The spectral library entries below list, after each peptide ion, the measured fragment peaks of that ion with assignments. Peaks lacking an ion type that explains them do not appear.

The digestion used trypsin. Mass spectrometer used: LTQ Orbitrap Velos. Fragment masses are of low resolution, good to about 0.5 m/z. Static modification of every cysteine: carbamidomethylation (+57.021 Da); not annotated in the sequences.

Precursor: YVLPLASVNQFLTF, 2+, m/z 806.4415
263.1[13] (b2+)
267.1[23] (y2+)
376.2[32] (b3+)
527.3[13] (y4+)
586.4[23] (b5+)
657.4[100] (b6+)
658.5[24] (b6+ isotope)
744.5[38] (b7+)
769.3[54] (y6+)
770.3[26] (y6+ isotope)
825.5[14] (b8-H2O+)
843.5[44] (b8+)
844.6[18] (b8+ isotope)
868.5[31] (y7+)
869.6[18] (y7+ isotope)
955.4[74] (y8+)
956.4[22] (y8+ isotope)
1026.6[23] (y9+)
1085.6[28] (b10+)
1086.5[16] (b10+ isotope)
1218.6[33] (y11-H2O+)
1232.6[21] (b11+)
1236.6[78] (y11+)
1237.7[29] (y11+ isotope)
1345.7[100] (b12+)
1346.7[49] (b12+ isotope)
Confidence: 99%